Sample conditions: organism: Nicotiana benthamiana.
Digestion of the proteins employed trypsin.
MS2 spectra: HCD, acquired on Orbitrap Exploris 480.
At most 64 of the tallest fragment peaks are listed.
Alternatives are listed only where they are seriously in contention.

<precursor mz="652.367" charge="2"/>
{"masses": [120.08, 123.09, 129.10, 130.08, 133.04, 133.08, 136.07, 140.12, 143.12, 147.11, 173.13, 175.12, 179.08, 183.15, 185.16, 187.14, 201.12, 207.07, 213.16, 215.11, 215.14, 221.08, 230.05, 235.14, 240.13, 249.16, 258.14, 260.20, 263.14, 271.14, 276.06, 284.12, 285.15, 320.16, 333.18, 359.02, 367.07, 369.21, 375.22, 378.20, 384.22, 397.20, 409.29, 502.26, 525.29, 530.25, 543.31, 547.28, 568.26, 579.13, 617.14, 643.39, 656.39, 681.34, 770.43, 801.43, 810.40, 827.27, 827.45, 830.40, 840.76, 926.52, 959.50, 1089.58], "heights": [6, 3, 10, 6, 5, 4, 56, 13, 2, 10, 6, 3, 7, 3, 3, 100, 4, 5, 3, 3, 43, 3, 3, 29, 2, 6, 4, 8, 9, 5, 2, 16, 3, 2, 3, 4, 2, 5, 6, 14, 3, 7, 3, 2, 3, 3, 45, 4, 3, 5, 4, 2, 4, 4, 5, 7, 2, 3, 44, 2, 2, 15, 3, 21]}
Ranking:
1. TIYVGNLPADIK (prob. 99%)
Formula: C60H98N14O18
Bonds covered: 9 of 11
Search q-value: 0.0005
Precursor neutral mass: 1302.719 Da
Order not fixed by the main ion series: T1-I2, P8-A9
Assignments: {"y(1)": 147.11, "y(2)": 260.20, "y(3)": 375.22, "y(5)": 543.31, "y(6)": 656.39, "y(7)": 770.43, "y(8)": 827.45, "y(9)": 926.52, "y(10)": 1089.58, "b(2)": 215.14, "b(3)": 378.20, "y(1)-18": 129.10, "y(1)-17": 130.08, "y(5)-18": 525.29, "a(2)": 187.14, "int YV-28": 235.14, "int YV": 263.14, "int VGN": 271.14, "int PAD": 284.12, "int GNL": 285.15, "int YVG": 320.16, "int VGNL": 384.22, "int LPAD": 397.20, "imm Y": 136.07}